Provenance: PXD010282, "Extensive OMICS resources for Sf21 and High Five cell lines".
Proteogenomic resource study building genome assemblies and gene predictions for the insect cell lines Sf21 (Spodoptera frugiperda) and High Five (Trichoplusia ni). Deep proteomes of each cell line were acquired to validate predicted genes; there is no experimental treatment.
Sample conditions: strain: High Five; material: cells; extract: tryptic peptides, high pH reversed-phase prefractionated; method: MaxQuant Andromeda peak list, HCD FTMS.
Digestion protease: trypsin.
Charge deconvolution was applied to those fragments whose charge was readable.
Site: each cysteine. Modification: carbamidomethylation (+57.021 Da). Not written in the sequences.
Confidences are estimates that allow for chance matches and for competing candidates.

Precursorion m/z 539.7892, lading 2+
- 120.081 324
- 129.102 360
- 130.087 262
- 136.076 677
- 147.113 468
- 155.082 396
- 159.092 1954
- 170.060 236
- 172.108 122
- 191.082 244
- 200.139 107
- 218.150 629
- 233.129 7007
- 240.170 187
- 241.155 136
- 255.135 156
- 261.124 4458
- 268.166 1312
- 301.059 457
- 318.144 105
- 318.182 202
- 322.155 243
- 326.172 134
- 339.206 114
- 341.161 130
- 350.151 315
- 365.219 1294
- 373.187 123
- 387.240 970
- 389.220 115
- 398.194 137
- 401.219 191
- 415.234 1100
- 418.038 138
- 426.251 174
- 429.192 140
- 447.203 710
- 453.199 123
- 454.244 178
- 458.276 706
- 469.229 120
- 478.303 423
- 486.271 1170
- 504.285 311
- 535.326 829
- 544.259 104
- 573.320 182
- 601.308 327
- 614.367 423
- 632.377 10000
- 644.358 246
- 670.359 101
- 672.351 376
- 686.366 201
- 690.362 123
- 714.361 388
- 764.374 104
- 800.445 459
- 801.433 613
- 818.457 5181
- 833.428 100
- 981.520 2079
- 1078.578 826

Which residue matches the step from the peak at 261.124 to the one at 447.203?
Taking the difference yields 186.079, in agreement with tryptophan (W), residue mass 186.079.

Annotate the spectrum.
y1 +K at 147.113, y2 +A at 218.150, y3 +F at 365.219, y4 +L at 478.303, y5 +G at 535.326, y5²⁺ at 268.166, y6 +P at 632.377, y7 +W at 818.457, y8 +Y at 981.520, b2 +PY at 261.124, b3 +W at 447.203, b4 +P at 544.259, b6 +GL at 714.361, y1-H2O at 129.102, y1-NH3 at 130.087, y2-H2O at 200.139, y7-NH3 at 801.433, y7-NH3²⁺ at 401.219, b3-H2O at 429.192, a2 at 233.129, a6 at 686.366, p at 1078.578, PG internal at 155.082, GLF internal at 318.182, YW-CO internal at 322.155, WPG internal at 341.161, YW internal at 350.151, GLFA internal at 389.220, PGLF internal at 415.234, WPGL internal at 454.244, PGLFA internal at 486.271, Imm-F at 120.081, Imm-Y at 136.076, Imm-W at 159.092

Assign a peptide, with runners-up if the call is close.
PYWPGLFAK (99%)